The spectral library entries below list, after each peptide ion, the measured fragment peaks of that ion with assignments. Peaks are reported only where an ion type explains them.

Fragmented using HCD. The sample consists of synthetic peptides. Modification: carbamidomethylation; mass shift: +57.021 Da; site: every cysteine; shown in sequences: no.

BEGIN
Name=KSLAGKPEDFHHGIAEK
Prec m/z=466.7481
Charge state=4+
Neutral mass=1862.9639
Ion m/z	RelativeIntensity	Annotation
110.0714	105	H immonium
129.1023	552	y_1-H2O+
130.0864	78	y_1-NH3+
147.1129	123	y_1+
171.1128	24	internal-GI
173.1284	109	internal-SL-CO
186.1236	84	internal-GK
199.1079	41	b_2-NH3+
201.1234	58	internal-SL
216.1341	30	b_2+
257.1606	39	internal-AGK
327.6820	279	y_6++
347.1923	47	y_3+
396.2114	26	y_7++
400.2561	32	b_4+
427.2070	327	y_11+++
449.8985	37	b_12+++
455.2402	32	b_9-NH3++
457.2773	66	b_5+
462.2467	106	prec-H2O++++
462.4923	999	prec-NH3++++
462.7426	873	prec-NH3++++ isotope
468.9041	44	b_13+++
469.7455	196	y_8++
488.9126	23	y_13+++
489.2453	27	y_13+++ isotope
506.6007	36	b_14+++
512.5913	150	y_14+++
517.2980	183	y_5+
527.2579	43	y_9++
530.2797	62	b_15+++
550.2859	195	y_15+++
573.2925	187	b_16+++
579.2970	650	y_16+++
585.3721	83	b_6+
591.7783	32	y_10++
597.3008	48	b_11-NH3++
605.8142	152	b_11++
631.2991	42	y_11-H2O++
640.3068	489	y_11++
654.3571	104	y_6+
695.3455	28	y_12-H2O++
732.8636	57	y_13++
733.3652	57	y_13++ isotope
768.3839	130	y_14++
END
Assignment confidence: 99%

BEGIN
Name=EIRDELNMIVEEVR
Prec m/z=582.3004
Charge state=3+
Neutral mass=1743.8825
Ion m/z	RelativeIntensity	Annotation
104.0530	89	M immonium
158.0915	69	y_1-NH3+
175.1187	275	y_1+
185.1650	152	internal-IV-CO
201.1227	80	internal-VE-CO
213.1597	78	internal-IV
228.1333	71	internal-LN
229.1170	112	internal-VE
257.1606	68	y_2-NH3+
274.1866	292	y_2+
358.1610	69	internal-DEL
403.2283	125	y_3+
514.2584	98	b_4+
532.2707	376	y_4+
615.3109	53	a_5+
625.2920	119	b_5-H2O+
631.3401	999	y_5+
643.3022	126	b_5+
738.3692	71	b_6-H2O+
744.4223	313	y_6+
756.3850	160	b_6+
842.4365	64	a_7+
852.4171	62	b_7-H2O+
870.4285	545	b_7+
875.4637	77	y_7+
973.4764	238	a_8+
1001.4719	254	b_8+
END
Assignment confidence: 99%

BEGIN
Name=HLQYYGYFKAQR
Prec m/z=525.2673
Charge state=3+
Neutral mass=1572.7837
Ion m/z	RelativeIntensity	Annotation
110.0712	597	H immonium
120.0807	440	F immonium
136.0756	999	Y immonium
175.1188	203	y_1+
223.1549	372	a_2+
242.1495	141	internal-LQ
243.1453	50	y_4-NH3++
251.1496	400	b_2+
251.6580	102	y_4++
264.1339	89	internal-QY-CO
276.1722	58	internal-FK
292.1281	46	internal-QY
303.1761	84	y_2+
325.1914	136	y_5++
361.1974	150	b_3-H2O+
374.2139	609	y_3+
379.2078	138	b_3+
405.2138	45	internal-LQY
406.7228	81	y_6++
435.2357	86	y_7++
502.3092	601	y_4+
514.2795	57	a_4+
516.7654	112	y_8++
519.2678	58	prec-H2O+++
519.5953	71	prec-NH3+++
542.2702	308	b_4+
598.2975	151	y_9++
649.3766	522	y_5+
653.8159	401	y_10-NH3++
662.3319	117	y_10++
705.3328	56	b_5+
718.8672	134	y_11++
762.3560	349	b_6+
812.4470	117	y_6+
869.4609	368	y_7+
897.4178	68	a_7+
925.4171	148	b_7+
1032.5234	185	y_8+
1195.5870	111	y_9+
END
Assignment confidence: 99%

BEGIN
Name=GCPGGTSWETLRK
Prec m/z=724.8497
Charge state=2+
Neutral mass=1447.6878
Ion m/z	RelativeIntensity	Annotation
129.1021	182	y_1-H2O+
130.0862	44	y_1-NH3+
147.1118	105	y_1+
155.0804	53	internal-PG
190.0635	74	a_2+
218.0581	169	b_2+
517.3434	74	y_4+
567.7948	66	y_10++
607.3239	190	y_11-H2O++
607.8176	121	y_11-NH3++
616.3240	999	y_11++
646.3803	76	y_5+
832.4622	101	y_6+
919.4987	148	y_7+
1020.5322	51	y_8+
1077.5564	110	y_9+
1134.5886	133	y_10+
1231.6376	439	y_11+
END
Assignment confidence: 99%

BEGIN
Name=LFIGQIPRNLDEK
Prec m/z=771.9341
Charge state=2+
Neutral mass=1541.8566
Ion m/z	RelativeIntensity	Annotation
120.0807	93	F immonium
129.1022	124	y_1-H2O+
130.0862	62	y_1-NH3+
147.1127	197	y_1+
186.0867	31	internal-GQ
233.1644	438	a_2+
258.1444	348	y_2-H2O+
261.1593	802	b_2+
276.1549	694	y_2+
299.1703	132	internal-IGQ
318.1819	27	internal-FIG
374.2429	106	b_3+
391.1815	106	y_3+
412.2551	51	internal-IGQI
431.2659	52	b_4+
446.2396	53	internal-FIGQ
504.2690	28	y_4+
531.3290	42	a_5+
542.2950	69	b_5-NH3+
556.8083	34	y_9++
559.3230	236	b_5+
585.3157	304	y_10++
596.3114	42	internal-PRNLD
633.3470	66	y_11-NH3++
641.8580	827	y_11++
655.3808	68	b_6-NH3+
672.4073	188	b_6+
698.8806	52	b_12++
715.3917	350	y_12++
725.3605	44	internal-PRNLDE
762.9359	161	prec-H2O++
774.4059	39	y_6+
853.4525	75	y_7-H2O+
854.4370	85	y_7-NH3+
871.4623	999	y_7+
925.5643	31	b_8+
984.5448	223	y_8+
1039.6040	37	b_9+
1112.6077	103	y_9+
1151.6074	52	y_10-H2O+
1169.6255	581	y_10+
1267.7141	705	b_11+
1282.7091	262	y_11+
1396.7510	162	b_12+
END
Assignment confidence: 99%

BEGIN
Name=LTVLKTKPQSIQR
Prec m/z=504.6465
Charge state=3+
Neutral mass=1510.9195
Ion m/z	RelativeIntensity	Annotation
173.1280	237	internal-TV-CO
175.1187	208	y_1+
183.1115	36	internal-TV-H2O
187.1438	187	a_2+
197.1281	162	b_2-H2O+
201.1227	138	internal-TV
212.1393	52	internal-KT-H2O
215.1388	145	b_2+
226.1187	45	internal-PQ
230.1495	185	internal-KT
242.1859	176	internal-LK
296.1965	124	b_3-H2O+
303.1756	29	y_2+
314.2053	31	b_3+
343.2331	34	internal-LKT
356.1916	35	y_6-NH3++
358.2443	57	internal-KTK
364.7052	143	y_6++
400.2466	60	y_10+++
416.2612	38	y_3+
428.7533	102	y_7++
466.9492	69	y_12+++
479.2769	85	y_8++
534.8135	33	y_9-NH3++
543.3264	286	y_9++
590.8615	30	y_10-H2O++
591.3518	38	y_10-NH3++
599.8663	261	y_10++
614.3218	44	y_5-NH3+
631.3545	75	y_5+
649.4003	75	y_11++
699.9276	71	y_12++
711.3839	37	y_6-NH3+
728.4041	999	y_6+
856.4992	120	y_7+
957.5463	290	y_8+
END
Assignment confidence: 99%